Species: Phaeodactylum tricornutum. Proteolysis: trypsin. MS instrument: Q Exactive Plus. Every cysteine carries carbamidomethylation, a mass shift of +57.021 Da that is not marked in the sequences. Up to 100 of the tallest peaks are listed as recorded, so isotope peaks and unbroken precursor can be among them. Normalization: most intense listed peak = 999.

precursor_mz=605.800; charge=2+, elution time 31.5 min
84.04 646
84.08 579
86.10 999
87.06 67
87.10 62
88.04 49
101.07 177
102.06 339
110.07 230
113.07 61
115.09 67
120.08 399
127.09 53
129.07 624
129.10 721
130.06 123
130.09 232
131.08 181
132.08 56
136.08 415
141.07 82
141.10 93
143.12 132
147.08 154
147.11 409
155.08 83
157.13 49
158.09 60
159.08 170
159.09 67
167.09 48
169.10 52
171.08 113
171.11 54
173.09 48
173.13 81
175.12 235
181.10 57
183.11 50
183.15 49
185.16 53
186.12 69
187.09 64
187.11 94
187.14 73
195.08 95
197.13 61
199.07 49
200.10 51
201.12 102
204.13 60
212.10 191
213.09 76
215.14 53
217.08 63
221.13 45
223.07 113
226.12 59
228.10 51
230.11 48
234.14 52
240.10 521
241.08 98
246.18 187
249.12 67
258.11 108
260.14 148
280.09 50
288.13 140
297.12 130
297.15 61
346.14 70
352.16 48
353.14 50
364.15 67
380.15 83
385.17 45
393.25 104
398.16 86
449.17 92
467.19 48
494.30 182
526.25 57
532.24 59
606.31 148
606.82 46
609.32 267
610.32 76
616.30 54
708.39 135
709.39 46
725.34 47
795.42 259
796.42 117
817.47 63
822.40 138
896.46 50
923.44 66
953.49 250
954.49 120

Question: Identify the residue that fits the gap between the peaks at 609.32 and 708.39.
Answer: Observed difference: 99.07. Matching residue: valine (V). Residue mass: 99.07.

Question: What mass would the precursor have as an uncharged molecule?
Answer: Subtract 1.00728 from the m/z and multiply the result by 2: 1209.585 Da.

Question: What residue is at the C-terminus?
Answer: The residue is lysine (K).

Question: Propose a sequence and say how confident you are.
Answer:
#1 EQGTSVDTFVK (0.99)

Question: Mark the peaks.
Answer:
Imm-E-H2O: 84.04
Imm-K-NH3: 84.08
Imm-D: 88.04
Imm-Q: 101.07
a1: 102.06
Imm-F: 120.08
y1-H2O: 129.10
y1-NH3: 130.09
y1: 147.11
a2: 230.11
b2-H2O: 240.10
b2-NH3: 241.08
y2: 246.18
b2: 258.11
b3-H2O: 297.12
DTF-H2O internal: 346.14
DTF internal: 364.15
y3: 393.25
b4-H2O: 398.16
y4: 494.30
y5: 609.32
y5 13C: 610.32
y6: 708.39
y6 13C: 709.39
y7: 795.42
y7 13C: 796.42
y8: 896.46
y9: 953.49
y9 13C: 954.49

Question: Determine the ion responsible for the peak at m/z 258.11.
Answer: m/z 258.11 is labelled b2, which refers to the first 2 residues (EQ), charge 1+.

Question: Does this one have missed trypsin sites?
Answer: The peptide contains none.

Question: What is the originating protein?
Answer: Transmembrane protein (PHATRDRAFT_48575, B7G7Q9), residues 137 to 147.

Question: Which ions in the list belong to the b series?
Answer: b2.